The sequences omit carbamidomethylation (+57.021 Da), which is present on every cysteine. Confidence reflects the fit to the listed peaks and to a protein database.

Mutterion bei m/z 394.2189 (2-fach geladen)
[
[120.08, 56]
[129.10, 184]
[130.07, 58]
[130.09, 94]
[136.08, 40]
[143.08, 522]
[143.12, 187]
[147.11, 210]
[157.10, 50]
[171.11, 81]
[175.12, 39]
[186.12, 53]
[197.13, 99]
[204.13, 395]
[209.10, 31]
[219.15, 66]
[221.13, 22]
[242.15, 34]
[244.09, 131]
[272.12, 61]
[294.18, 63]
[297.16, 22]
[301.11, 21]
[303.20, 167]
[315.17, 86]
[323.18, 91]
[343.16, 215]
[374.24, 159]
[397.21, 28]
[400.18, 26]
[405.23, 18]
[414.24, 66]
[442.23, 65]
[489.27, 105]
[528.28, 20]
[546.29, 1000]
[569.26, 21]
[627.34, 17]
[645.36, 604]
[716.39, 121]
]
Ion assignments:
129.10	y1-H2O
130.09	y1-NH3
143.08	b2
143.12	internal-AV-CO
147.11	y1
157.10	internal-VG
171.11	internal-AV
186.12	y2-H2O
204.13	y2
242.15	b3
244.09	internal-GDA
272.12	internal-VGD
303.20	y3
323.18	y7++
343.16	internal-AVGD
374.24	y4
489.27	y5
528.28	y6-H2O
546.29	y6
627.34	y7-H2O
645.36	y7
716.39	y8
Suggested sequence: AAVGDAVGK (confidence 99%)
Calculated mass: 786.4236 Da; Bond coverage: 8 of 8; From protein: Globin domain-containing protein (LOC127357144, A0A8P4KR17); Taxon: Dicentrarchus labrax; Precursor neutral mass: 786.423 Da; Order not fixed by the main ion series: none

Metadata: Source organism: Dicentrarchus labrax. Protein cleavage by trypsin. The data come from Orbitrap Exploris 480.